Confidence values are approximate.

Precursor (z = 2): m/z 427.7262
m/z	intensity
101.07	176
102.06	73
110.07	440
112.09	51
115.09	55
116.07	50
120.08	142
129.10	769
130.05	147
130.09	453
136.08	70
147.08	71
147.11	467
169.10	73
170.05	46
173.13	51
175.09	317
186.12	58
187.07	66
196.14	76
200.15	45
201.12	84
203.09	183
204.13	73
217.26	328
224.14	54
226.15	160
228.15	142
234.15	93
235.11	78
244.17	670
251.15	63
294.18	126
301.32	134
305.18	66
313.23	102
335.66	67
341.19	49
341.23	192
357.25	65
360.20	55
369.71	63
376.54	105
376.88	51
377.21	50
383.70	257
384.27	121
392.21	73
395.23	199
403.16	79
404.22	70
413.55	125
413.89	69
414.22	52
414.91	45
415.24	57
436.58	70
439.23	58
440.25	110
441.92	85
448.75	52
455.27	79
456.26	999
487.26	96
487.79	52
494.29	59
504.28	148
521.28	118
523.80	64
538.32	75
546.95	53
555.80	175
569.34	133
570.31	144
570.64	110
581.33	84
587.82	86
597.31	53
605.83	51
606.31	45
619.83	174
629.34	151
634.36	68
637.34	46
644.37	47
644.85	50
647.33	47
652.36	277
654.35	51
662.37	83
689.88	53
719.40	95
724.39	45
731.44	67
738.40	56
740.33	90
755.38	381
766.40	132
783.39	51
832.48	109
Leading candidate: VCASVTFK
Estimated probability: 0.99
Elemental formula: C38H63N9O11S | Error: +1.3 ppm | Backbone bonds with an ion: 7 of 7 | Protein's organism: Mus musculus | Observed mass: 853.438 Da | Residues whose order the peaks leave open: none
Identified fragments:
ion	m/z
y1	147.11
y2	294.18
y3	395.23
y4	494.29
y5	581.33
y6	652.36
y7	755.38
b2	203.09
y1-18	129.10
y1-17	130.09
y6-18	634.36
a2	175.09
immonium F	120.08
Likely interfering peptide: RALDLTM(ox)RHQILPK, 4+, precursor 427.75. Ions: b2 228.15, y2 244.17, b3 341.23, y3 357.25, b4 456.26, b5 569.34

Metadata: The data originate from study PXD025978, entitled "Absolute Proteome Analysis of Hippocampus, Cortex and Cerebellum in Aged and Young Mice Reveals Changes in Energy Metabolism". The biological material was derived from Mus musculus. Sample conditions: strain: C57BL/10J; extract: SDS lysate, MED FASP LysC and trypsin digest. The proteins were cleaved with trypsin. Instrument: Q Exactive HF (fragmentation by HCD).